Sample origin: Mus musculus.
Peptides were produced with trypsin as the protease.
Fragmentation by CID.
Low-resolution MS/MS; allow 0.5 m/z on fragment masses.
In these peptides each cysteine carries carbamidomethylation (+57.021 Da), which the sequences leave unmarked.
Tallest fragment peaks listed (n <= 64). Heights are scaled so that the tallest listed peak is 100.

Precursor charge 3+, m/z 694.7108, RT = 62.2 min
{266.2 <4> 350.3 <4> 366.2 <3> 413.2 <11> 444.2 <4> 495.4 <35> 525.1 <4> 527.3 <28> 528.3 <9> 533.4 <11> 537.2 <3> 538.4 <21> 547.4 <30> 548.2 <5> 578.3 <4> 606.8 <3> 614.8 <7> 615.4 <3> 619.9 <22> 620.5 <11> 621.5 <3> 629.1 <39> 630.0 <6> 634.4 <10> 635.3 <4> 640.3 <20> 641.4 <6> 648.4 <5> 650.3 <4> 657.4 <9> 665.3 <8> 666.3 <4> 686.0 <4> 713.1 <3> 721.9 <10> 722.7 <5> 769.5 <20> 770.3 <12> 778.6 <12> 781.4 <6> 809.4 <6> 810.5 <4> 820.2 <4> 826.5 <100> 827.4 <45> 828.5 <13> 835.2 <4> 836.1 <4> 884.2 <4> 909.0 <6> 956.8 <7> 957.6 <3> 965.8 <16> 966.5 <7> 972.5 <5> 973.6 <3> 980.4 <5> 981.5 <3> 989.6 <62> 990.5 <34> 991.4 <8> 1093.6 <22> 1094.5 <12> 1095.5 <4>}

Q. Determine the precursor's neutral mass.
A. In daltons, 2081.111, from (m/z − 1.00728) × 3.

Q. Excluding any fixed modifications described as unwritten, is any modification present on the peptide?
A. Yes, record a heavy SILAC label on K6 and a heavy SILAC label on K18.

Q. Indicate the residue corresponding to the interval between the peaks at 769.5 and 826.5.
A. Difference 57.0, in line with glycine (G) (residue mass 57.0).

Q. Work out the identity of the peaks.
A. y2 +LK(+6) (266.2); y3 +F (413.2); y4 +N (527.3); y5 +I (640.3); y6 +E (769.5); y7 +G (826.5); y8 +Y (989.6); y8^2 (495.4); y15^2 (884.2); b4 (444.2); b6 +SK(+6) (665.3); b9 +VDT (980.4); b10 +L (1093.6); b10^2 (547.4); b11^2 +Y (629.1); b12^2 +G (657.4); b13^2 +E (721.9); b14^2 +I (778.6); b16^2 +NF (909.0); b17^2 +L (965.8); y8-NH3 (972.5); b10-H2O^2 (538.4); b11-H2O^2 (619.9); y4+i (528.3); y5+i (641.4); b6+i (666.3); y6+i (770.3); y7+i (827.4); y8-NH3+i (973.6); b9+i (981.5); y8+i (990.5); b10+i (1094.5)

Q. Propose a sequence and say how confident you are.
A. SDLQSK(+6)VDTLYGEINFLK(+6) (0.99)

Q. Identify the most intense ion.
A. The peak at m/z 826.5 is assigned to y7, which represents the last 7 residues (GEINFLK), charge 1+.

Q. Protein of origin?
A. Keratin, type II cytoskeletal 1b (Krt77, Q6IFZ6), residues 286 to 303.